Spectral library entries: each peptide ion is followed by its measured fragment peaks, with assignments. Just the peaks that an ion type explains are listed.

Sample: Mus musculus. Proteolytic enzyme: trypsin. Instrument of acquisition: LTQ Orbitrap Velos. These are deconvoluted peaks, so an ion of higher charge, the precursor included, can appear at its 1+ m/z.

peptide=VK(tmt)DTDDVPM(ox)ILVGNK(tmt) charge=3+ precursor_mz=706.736
[230.171:249] cleaved tag
[358.180:301] int. PM(ox)I
[376.277:173] y1
[490.316:148] y2
[547.342:999] y3
[646.409:600] y4
[759.496:310] y5
[872.587:133] y6
[903.464:690] b6
[1002.530:975] b7
[1116.660:135] y8
[1246.619:105] b9
Conf.: 90%
Also possible: VK(tmt)DTDDVP(ox)MILVGNK(tmt) - 5%

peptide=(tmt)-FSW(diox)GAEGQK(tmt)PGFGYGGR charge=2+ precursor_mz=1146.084
[175.121:82] y1
[230.174:999] cleaved tag
[349.248:149] a1
[377.247:196] b1
[464.274:81] b2
[509.260:69] y5
[676.881:79] y11 2+
[682.353:75] b3
[739.365:65] b4
[810.404:535] b5
[905.945:87] y15-NH3 2+
[939.459:101] b6
[1124.539:142] b8
[1137.584:141] precursor-NH3 2+
[1352.761:134] y11
[1481.784:160] b9
[1914.918:77] y16
Conf.: 90%